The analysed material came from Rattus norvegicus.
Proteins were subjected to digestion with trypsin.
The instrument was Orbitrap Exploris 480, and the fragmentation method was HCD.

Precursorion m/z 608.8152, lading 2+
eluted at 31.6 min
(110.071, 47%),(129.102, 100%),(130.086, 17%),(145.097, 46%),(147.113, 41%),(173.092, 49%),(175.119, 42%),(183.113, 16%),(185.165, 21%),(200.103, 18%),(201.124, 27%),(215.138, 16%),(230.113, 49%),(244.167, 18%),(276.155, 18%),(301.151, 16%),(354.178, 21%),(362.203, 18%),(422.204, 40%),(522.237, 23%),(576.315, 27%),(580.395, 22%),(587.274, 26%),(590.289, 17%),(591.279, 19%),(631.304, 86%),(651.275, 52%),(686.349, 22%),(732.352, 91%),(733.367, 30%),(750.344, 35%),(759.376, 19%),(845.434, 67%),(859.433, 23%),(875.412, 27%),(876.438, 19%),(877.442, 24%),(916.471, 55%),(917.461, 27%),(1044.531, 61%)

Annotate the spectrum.
mz,ion
175.119,y(1)
631.304,y(5)
732.352,y(6)
845.434,y(7)
916.471,y(8)
1044.531,y(10)
173.092,b(2)
230.113,b(3)
301.151,b(4)
354.178,b(5)-H2O
145.097,a(2)
200.103,int. AGA
215.138,int. LT

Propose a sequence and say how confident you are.
TAGAALTPTEER (near certain)

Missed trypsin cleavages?
None were missed.